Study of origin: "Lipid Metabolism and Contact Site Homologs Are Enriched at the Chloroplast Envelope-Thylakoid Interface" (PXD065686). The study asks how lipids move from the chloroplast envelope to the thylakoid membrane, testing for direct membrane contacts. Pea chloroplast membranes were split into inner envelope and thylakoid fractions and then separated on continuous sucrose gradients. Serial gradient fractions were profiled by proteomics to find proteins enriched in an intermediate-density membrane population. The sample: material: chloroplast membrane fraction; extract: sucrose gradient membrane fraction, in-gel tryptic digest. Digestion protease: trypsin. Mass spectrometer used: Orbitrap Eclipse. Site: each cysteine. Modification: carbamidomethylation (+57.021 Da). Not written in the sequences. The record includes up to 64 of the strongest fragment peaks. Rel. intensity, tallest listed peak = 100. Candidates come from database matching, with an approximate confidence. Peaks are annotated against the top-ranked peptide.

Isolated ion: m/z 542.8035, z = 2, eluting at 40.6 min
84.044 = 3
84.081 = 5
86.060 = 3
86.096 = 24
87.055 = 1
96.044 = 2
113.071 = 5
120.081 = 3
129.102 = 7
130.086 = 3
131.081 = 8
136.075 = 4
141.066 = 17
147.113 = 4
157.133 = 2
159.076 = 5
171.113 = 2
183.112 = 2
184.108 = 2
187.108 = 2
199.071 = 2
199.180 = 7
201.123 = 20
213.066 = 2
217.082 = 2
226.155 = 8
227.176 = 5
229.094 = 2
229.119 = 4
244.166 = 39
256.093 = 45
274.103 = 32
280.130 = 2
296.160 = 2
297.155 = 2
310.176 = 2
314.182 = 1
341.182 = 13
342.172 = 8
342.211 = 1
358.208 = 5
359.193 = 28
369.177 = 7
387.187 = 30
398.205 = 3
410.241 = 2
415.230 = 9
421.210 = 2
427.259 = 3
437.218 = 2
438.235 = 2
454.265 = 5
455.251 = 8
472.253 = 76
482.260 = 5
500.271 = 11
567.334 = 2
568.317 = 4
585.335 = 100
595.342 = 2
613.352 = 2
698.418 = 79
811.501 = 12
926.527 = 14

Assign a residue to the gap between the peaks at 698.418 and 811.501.
Delta = 113.083; match: leucine or isoleucine (L/I) (residue mass 113.084).

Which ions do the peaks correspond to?
147.113: y1 +K | 244.166: y2 +P | 358.208: y3 +N | 415.230: y4 +G | 472.253: y5 +G | 585.335: y6 +L | 698.418: y7 +I | 811.501: y8 +I | 926.527: y9 +D | 159.076: b2 +GT | 274.103: b3 +D | 387.187: b4 +I | 500.271: b5 +I | 613.352: b6 +L | 129.102: y1-H2O | 130.086: y1-NH3 | 226.155: y2-H2O | 341.182: y3-NH3 | 398.205: y4-NH3 | 455.251: y9-NH3 2+ | 141.066: b2-H2O | 256.093: b3-H2O | 369.177: b4-H2O | 482.260: b5-H2O | 595.342: b6-H2O | 131.081: a2 | 359.193: a4 | 171.113: internal LG | 199.071: internal TD-H2O | 199.180: internal II-CO | 201.123: internal DI-CO | 217.082: internal TD | 227.176: internal II | 229.094: internal GGN | 229.119: internal DI | 84.081: Imm-K-NH3 | 86.096: Imm-L/I | 87.055: Imm-N

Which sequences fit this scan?
GTDIILGGNPK
Confidence: 0.99

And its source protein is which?
Protein translocase subunit SecA (KIW84_052581, A0A9D5AFF7, Pisum sativum), residues 603 to 613.